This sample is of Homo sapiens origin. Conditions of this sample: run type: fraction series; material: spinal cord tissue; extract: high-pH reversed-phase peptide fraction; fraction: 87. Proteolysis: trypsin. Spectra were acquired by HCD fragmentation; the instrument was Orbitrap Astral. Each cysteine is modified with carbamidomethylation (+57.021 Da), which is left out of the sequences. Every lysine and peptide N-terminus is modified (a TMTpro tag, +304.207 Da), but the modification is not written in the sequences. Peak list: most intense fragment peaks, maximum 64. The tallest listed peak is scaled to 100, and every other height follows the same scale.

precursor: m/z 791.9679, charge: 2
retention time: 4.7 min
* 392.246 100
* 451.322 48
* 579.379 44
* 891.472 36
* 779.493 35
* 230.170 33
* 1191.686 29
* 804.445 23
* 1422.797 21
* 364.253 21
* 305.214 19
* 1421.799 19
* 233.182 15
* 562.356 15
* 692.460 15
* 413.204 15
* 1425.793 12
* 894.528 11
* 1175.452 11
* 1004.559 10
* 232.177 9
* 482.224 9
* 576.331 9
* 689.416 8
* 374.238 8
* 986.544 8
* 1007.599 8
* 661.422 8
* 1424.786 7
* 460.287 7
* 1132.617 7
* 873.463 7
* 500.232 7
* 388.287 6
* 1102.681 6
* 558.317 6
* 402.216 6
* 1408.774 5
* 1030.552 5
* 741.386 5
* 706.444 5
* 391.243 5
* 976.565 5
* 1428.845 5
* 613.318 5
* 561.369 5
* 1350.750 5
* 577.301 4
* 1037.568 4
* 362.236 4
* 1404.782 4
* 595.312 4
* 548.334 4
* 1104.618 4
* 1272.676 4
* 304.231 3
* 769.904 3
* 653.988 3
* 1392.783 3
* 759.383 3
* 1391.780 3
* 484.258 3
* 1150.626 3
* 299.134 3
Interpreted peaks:
ion	m/z
y1+	451.322
y2+	579.379
y3+	692.460
y4+	779.493
y5+	894.528
y6+	1007.599
y8+	1191.686
b1+	392.246
b3+	576.331
b4+	689.416
b5+	804.445
b6+	891.472
b7+	1004.559
b8+	1132.617
y2-H2O+	561.369
y2-NH3+	562.356
b3-H2O+	558.317
b6-H2O+	873.463
b7-H2O+	986.544
a1+	364.253
a3+	548.334
a4+	661.422
a7+	976.565
a8+	1104.618
internal-PSID	413.204
internal-PSIDS	500.232
internal-PSIDSI	613.318
tag ion	305.214
Peptide matches:
- SPSIDSIQK (confidence 99%)
Formula: C57[13C]14H121N13[15N]4O22; Bond coverage: 7 of 8; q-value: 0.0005; Observed mass: 1581.921 Da